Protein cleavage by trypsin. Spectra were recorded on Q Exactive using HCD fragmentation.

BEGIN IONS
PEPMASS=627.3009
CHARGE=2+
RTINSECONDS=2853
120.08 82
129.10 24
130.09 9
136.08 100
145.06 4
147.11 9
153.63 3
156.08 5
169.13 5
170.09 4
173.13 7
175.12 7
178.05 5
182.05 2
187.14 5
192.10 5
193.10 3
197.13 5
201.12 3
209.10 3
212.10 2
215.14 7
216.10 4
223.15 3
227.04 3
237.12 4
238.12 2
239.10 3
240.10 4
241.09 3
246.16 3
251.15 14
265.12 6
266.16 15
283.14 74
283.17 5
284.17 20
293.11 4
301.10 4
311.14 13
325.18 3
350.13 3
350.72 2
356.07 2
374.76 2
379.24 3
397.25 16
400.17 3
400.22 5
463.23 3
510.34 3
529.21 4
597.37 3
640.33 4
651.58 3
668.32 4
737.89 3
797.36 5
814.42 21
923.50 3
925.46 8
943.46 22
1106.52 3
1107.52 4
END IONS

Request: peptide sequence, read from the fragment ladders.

Precursor record: m/z 627.3009 | charge 2+ | neutral mass 1252.587 Da.

Starting from water plus a proton (19.018), the y series reads from the C-terminus:
y1 147.11: +128.09 = K
y2 284.17: +137.06 = H
y3 397.25: +113.08 = L/I
y4 510.34: +113.09 = L/I
y5 597.37: +87.03 = S
y7 814.42: +217.05 = perhaps C(+57.02) + G (order unknown)
y8 943.46: +129.04 = E
y9 1106.52: +163.06 = Y
Last y -> MH+ (whole peptide): 147.07 = F

The steps fix FYE{217.05}SLLHK, where a mass stands for residues that they leave open. L is written for L/I.

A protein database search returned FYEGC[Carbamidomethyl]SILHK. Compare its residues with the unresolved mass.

217.05 = GC[Carbamidomethyl] (calculated 217.052)
Whole peptide: calculated 1252.591 Da, measured 1252.587.

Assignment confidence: very high
Ion assignments: imm Y 136.08, imm F 120.08, a2 283.14, y1-H2O 129.10, y8 943.46, y7 814.42, y2 284.17, y3 397.25, y2-H2O 266.16, int LH 251.15, b2 311.14, y1 147.11, y1-NH3 130.09, y8-H2O 925.46, int SI-CO 173.13, int YE-CO 265.12, int YE 293.11, y3-H2O 379.24, y4 510.34, y8-H2O++ 463.23, y5 597.37, int SI 201.12, int YEG 350.13, y9 1106.52, int LH-CO 223.15